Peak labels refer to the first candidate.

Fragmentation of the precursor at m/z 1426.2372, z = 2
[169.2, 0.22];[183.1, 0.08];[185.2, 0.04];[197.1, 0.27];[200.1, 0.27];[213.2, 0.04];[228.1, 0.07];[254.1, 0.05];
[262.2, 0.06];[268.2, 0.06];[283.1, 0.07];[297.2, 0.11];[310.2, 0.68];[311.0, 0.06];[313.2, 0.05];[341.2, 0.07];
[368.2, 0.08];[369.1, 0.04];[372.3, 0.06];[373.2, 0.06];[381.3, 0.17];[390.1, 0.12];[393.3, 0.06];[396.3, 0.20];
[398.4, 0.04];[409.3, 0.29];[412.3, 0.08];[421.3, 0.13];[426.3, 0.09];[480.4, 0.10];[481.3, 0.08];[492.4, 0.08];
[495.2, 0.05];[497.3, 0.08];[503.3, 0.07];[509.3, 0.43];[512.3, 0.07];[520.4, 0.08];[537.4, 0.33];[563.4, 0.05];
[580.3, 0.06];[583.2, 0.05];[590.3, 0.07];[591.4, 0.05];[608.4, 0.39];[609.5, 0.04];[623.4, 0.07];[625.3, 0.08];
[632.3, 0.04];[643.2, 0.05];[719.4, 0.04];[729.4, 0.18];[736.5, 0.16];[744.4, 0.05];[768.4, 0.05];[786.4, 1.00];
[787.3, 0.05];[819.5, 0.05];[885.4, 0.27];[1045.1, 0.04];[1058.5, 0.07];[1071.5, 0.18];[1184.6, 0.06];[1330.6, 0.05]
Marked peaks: y7 = 786.4, b5 = 509.3, b6 = 608.4, y8 = 885.4, b2 = 200.1, b4 = 396.3, y6 = 729.4, y9 = 1071.5, b7 = 736.5, y3 = 390.1, b3 = 297.2, b2-NH3 = 183.1, b5-NH3 = 492.4, a4 = 368.2, y20 2+ = 1058.5, y4 = 503.3, b6-H2O = 590.3, a6 = 580.3, y10 = 1184.6, y3-NH3 = 373.2, y2 = 262.2, y3-H2O = 372.3, y7-H2O = 768.4, y7 isotope = 787.3, b6 isotope = 609.5, b7-NH3 = 719.4, y5 = 632.3
Possible peptides:
  AQPVLVQPGQTGAMTSTLWVGPEIQDK - 99%
Theoretical neutral mass: 2850.4586 Da; Precursor error: +0.4 ppm; Cleavages seen: 15 of 26; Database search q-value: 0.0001; Observed mass: 2850.460 Da; Order not shown by the fragments: A1-Q2, P8-T17, D26-K27

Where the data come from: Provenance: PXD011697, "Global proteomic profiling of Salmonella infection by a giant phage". Species of origin: Salmonella phage SPN3US. Experimental condition: material: cells; medium: M9CA medium with glucose. The digest was prepared with trypsin. MS instrument: Orbitrap Fusion Lumos. The fragment scans are low resolution (about ±0.5 m/z).